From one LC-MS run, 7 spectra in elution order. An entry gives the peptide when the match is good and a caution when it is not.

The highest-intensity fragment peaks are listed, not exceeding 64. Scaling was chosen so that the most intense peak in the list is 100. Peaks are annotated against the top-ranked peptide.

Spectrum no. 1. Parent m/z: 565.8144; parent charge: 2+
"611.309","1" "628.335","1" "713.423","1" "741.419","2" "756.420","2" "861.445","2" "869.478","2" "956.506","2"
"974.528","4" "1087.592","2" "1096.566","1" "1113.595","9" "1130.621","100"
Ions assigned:
y7 861.445
y8 +L 974.528
b5 628.335
b6 +I 741.419
b7 +Q 869.478
b8 +S 956.506
b5-17 611.309
a6 713.423
prec 1130.621
ID: RLTQEIQSR
Confidence in the match: probable
Mods: none
Elemental formula: C46H83N17O16
Bond coverage: 6 of 8
Protein match: Envoplakin (EVPL, Q92817)
Location: 792-800
Organism: Homo sapiens

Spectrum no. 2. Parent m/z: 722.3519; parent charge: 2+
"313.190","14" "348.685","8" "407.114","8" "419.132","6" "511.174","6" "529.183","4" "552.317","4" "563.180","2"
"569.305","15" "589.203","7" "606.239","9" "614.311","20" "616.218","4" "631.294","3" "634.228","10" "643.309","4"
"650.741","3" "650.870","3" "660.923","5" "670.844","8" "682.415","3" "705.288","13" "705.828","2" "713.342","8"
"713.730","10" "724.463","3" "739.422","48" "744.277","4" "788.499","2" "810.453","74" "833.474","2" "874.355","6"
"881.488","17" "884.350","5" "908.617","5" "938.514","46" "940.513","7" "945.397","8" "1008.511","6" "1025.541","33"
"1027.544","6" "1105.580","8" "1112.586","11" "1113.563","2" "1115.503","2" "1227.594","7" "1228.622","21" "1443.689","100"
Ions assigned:
y5 569.305
y7 +GL 739.422
y8 +A 810.453
y9 +A 881.488
y10 +G 938.514
y11 +S 1025.541
y12 +S 1112.586
y13 +D 1227.594
y13(2+) 614.311
b4 419.132
b6 +SG 563.180
b7 +A 634.228
y11-17 1008.511
b7-18 616.218
b9-18 744.277
prec-18(2+) 713.342
ID: SEDSSGAAGLSGLHR
Confidence in the match: probable
Mods: none
Elemental formula: C57H94N20O24
Bond coverage: 8 of 14
Protein match: Protein polybromo-1 (PBRM1, Q86U86)
Location: 931-945
Organism: Homo sapiens

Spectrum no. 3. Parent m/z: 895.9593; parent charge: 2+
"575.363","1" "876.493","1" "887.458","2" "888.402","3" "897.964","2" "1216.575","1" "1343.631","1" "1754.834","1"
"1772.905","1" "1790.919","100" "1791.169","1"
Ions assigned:
y5 575.363
b12 1216.575
prec-17(2+) 887.458
prec 1790.919
ID: KSTGSPTQETQAPFIAK
Confidence in the match: uncertain

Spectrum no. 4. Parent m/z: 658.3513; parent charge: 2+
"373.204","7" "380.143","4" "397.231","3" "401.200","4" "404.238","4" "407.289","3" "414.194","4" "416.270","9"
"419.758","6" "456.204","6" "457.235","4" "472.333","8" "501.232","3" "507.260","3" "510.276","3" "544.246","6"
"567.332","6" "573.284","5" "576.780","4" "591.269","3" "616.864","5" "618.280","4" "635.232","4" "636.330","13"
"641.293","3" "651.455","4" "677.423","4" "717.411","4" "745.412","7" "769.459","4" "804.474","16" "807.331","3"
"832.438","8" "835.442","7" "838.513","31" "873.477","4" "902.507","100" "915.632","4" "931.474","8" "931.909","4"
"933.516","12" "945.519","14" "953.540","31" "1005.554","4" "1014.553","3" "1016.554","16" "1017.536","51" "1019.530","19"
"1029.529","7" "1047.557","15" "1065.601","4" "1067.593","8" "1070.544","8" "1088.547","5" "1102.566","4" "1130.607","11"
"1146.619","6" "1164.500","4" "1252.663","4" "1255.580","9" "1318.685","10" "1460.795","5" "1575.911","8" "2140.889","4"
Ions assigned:
y8 902.507
y9 +D 1017.536
y10 +L 1130.607
b4 414.194
b10 1070.544
y8-64 838.513
y9-64 953.540
ID: NALDPM[Oxidation]SVLLAR
Confidence in the match: probable
Mods: oxidation on M6
Elemental formula: C56H98N16O18S
Bond coverage: 4 of 11
Protein match: Lysosomal Pro-X carboxypeptidase (PRCP, P42785)
Location: 463-474
Organism: Homo sapiens

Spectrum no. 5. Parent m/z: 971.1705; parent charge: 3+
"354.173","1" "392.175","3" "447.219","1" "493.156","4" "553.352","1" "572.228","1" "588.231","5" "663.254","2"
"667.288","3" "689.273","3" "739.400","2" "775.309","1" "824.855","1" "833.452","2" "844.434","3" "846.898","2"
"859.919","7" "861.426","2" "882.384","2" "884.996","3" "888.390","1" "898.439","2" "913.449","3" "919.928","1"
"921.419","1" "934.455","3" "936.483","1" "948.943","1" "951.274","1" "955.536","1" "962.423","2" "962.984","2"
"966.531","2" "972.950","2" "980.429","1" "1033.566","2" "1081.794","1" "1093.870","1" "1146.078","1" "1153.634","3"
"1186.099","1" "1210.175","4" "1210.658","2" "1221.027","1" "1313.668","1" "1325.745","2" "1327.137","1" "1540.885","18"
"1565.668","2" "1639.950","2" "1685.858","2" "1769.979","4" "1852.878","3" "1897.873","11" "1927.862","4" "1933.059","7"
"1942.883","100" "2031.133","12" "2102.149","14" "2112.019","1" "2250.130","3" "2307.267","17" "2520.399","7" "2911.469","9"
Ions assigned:
y4 553.352
y14 1540.885
y15 +V 1639.950
y16(2+) +E 884.996
y17(2+) +Y 966.531
y18 +V 2031.133
y19 +A 2102.149
y21(2+) +GF 1153.634
y22(2+) +I 1210.175
y23 +T 2520.399
b4 493.156
b6 +IG 663.254
b9 +FAV 980.429
b5-18 588.231
b9-18 962.423
prec 2911.469
GQPA internal 354.173
ID: DM[Oxidation]ETIGFAVYEVPPELVGQPAVHLKR
Confidence in the match: probable
Mods: oxidation on M2
Elemental formula: C132H207N33O39S
Bond coverage: 11 of 25
Protein match: Calpain-1 catalytic subunit (CAPN1, P07384)
Location: 437-462
Organism: Homo sapiens

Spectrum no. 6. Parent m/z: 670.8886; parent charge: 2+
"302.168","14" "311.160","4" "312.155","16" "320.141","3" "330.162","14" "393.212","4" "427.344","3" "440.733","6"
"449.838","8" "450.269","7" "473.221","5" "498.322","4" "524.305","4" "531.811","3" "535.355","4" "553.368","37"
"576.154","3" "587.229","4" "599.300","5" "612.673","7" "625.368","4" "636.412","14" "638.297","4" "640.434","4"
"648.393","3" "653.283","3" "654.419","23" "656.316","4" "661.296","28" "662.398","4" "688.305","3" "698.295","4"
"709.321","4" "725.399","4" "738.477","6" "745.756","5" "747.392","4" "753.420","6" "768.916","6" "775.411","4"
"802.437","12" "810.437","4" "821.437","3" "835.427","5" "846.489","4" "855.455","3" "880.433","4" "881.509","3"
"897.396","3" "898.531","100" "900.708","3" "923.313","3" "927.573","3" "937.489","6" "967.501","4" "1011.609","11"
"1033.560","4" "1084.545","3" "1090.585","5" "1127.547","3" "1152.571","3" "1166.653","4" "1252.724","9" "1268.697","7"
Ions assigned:
y5 553.368
y6 +T 654.419
y8 +PF 898.531
y9 +L 1011.609
b3 +[Acetyl]-SSI 330.162
y6-18 636.412
y8-17 881.509
b3-18 312.155
a3 302.168
ID: [Acetyl]-SSILPFTPPIVK
Confidence in the match: probable
Mods: acetylation on the N-terminus
Elemental formula: C65H105N13O17
Bond coverage: 4 of 11
Protein match: Mothers against decapentaplegic homolog 3 (SMAD3, P84022)
Location: 2-13
Organism: Homo sapiens

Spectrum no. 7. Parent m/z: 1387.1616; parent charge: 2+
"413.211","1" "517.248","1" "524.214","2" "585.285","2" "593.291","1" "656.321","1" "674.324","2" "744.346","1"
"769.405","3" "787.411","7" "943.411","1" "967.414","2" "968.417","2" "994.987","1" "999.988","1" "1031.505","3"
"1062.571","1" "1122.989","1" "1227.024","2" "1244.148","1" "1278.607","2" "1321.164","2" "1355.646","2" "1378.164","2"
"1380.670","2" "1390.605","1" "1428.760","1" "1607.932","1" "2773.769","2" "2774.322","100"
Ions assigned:
y8 967.414
b7 674.324
b8 +L 787.411
b10 +PM[Oxidation] 1031.505
b6-18 585.285
b7-18 656.321
b8-18 769.405
prec-18(2+) 1378.164
y8 13C 968.417
ID: GTETTLALPM[Oxidation]ASDLLLYDVTENSM[Oxidation]R
Confidence in the match: uncertain

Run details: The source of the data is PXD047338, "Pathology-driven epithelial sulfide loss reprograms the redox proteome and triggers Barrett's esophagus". Material from Homo sapiens was analysed. Conditions of this sample: material: esophageal biopsy. Cleavage enzyme: trypsin. Instrument used: timsTOF Pro 2.